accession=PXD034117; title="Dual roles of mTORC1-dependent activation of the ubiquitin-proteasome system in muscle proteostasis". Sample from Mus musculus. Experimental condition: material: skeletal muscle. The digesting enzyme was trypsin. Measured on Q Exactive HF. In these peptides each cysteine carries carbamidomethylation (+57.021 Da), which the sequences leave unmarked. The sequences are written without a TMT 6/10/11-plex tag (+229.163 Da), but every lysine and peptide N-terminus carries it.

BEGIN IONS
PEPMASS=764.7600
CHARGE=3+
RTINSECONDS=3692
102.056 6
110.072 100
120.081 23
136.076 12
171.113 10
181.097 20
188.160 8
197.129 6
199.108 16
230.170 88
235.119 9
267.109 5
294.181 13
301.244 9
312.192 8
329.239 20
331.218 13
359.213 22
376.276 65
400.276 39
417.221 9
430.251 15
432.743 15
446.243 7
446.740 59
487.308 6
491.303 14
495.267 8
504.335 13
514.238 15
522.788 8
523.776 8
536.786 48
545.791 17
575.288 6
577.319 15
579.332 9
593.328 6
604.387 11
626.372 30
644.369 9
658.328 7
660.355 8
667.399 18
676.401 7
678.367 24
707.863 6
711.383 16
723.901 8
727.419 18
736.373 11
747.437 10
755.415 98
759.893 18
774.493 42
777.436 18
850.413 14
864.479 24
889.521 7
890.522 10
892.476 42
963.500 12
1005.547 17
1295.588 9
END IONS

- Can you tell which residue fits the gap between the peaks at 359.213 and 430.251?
  The peaks are 71.038 apart, matching alanine (A) with residue mass 71.037.

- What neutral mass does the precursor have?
  It comes to 2291.258 Da, via (m/z − 1.00728) × 3.

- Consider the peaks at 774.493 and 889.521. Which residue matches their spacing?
  Difference 115.028, in line with aspartate (D) (residue mass 115.027).

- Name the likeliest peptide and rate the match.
  - EAFTVIDQNRDGIIDK, 0.99

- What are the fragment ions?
  102.06 (imm. E); 120.08 (imm. F); 230.17 (tag ion); 294.18 (y3-NH3 2+); 331.22 (a1); 359.21 (b1); 376.28 (y1); 430.25 (b2); 491.30 (y2); 514.24 (internal DQNR); 577.32 (b3); 604.39 (y3); 644.37 (y9 2+); 660.36 (b4-H2O); 678.37 (b4); 759.89 (b11 2+); 774.49 (y5); 777.44 (b5); 889.52 (y6); 890.52 (b6); 892.48 (b14-H2O 2+); 1005.55 (b7)

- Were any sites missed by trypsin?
  Count: 1. Location: after R10.

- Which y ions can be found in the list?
  y1, y2, y3, y5, y6 and y9.